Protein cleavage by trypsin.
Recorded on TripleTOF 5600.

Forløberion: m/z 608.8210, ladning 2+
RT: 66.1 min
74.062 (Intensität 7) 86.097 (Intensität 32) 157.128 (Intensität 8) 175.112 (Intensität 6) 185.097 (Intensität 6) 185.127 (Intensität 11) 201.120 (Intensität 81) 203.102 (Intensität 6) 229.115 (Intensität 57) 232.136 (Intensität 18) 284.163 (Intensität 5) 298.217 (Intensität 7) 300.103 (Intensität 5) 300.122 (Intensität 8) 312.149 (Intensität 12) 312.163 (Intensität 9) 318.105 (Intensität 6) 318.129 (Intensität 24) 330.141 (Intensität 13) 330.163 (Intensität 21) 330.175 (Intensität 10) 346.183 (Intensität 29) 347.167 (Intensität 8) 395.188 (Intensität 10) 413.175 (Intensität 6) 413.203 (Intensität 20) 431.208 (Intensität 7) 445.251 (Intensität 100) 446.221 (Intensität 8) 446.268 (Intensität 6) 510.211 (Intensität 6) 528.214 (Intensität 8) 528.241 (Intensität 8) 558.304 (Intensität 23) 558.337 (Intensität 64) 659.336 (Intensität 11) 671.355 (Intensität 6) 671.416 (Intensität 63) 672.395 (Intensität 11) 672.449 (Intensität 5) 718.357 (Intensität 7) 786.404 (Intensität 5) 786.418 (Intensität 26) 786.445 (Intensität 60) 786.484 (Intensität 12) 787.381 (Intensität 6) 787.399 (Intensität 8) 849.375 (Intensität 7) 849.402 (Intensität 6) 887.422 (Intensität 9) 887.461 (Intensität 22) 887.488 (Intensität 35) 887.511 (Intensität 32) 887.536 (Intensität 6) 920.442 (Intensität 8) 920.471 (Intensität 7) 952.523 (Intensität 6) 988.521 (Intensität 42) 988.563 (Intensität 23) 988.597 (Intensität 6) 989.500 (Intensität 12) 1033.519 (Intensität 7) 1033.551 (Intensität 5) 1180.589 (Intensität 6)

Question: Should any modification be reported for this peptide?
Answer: No, nothing to report.

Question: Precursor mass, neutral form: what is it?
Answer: With 1.00728 as the proton mass, (m/z − 1.00728) × 2 = 1215.627 Da.

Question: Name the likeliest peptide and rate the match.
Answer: DLTTDLIVNGR (firm)

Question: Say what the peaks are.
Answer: 175.112 is y1, 232.136 is y2, 346.183 is y3, 445.251 is y4, 558.337 is y5, 671.416 is y6, 786.445 is y7, 887.488 is y8, 988.563 is y9, 229.115 is b2, 330.163 is b3, 431.208 is b4, 659.336 is b6, 312.149 is b3-H2O, 413.203 is b4-H2O, 528.241 is b5-H2O, 201.120 is a2, 203.102 is int(TT), 300.122 is int(TTD-H2O), 318.129 is int(TTD), 74.062 is immonium T, 86.097 is immonium L/I
Probably mixed in: IALAMIEEAEK, charge 2, m/z 609.32; its peaks: 185.127 is b2, 718.357 is y6, 849.402 is y7, 920.442 is y8, 1033.519 is y9